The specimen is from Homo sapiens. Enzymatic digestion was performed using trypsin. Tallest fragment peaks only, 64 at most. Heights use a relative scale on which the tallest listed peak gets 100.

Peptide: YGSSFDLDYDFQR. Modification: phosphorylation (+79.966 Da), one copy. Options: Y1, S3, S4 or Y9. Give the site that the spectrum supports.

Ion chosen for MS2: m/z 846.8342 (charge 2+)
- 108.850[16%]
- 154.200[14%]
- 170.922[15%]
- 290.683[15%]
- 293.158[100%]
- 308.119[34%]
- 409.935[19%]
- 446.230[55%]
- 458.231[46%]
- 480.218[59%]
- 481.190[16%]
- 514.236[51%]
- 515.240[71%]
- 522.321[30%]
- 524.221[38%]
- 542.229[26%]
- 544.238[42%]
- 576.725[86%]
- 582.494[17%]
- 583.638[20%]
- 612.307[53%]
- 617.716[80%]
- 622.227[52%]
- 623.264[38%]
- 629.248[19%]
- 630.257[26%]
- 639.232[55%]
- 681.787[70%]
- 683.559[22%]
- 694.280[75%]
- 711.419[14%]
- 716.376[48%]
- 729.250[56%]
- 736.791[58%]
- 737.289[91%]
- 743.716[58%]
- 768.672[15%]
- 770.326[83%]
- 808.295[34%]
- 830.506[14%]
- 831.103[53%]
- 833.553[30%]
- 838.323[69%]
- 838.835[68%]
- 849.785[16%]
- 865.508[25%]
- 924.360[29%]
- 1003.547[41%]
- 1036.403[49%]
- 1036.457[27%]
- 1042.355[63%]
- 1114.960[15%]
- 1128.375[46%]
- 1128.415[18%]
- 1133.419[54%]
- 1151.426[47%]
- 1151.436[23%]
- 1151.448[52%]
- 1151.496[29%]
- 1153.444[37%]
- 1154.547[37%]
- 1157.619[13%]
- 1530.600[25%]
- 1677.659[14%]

YGSSFDLDY(ph)DFQR, modified at Y9. b7 at 770.326, y5 at 808.295 and y7 at 1036.403: consistent with Y9, not with S4. There is a fit between b3 at 308.119, b7 at 770.326 and y7 at 1036.403 and Y9, and none between b3 at 308.119, b7 at 770.326 and y7 at 1036.403 and S3. Take y11^2 at 736.791, b7 at 770.326 and y7 at 1036.403: this evidence fits Y9 and not Y1.

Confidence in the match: 0.99
Peak identities: 308.119 (b3) | 524.221 (b5-H2O) | 542.229 (b5) | 639.232 (b6-H2O) | 736.791 (y11^2) | 737.289 (y11^2 M+1) | 770.326 (b7) | 808.295 (y5) | 838.323 (parent-NH3^2) | 1036.403 (y7) | 1128.375 (b9) | 1133.419 (y8-H2O) | 1151.436 (y8)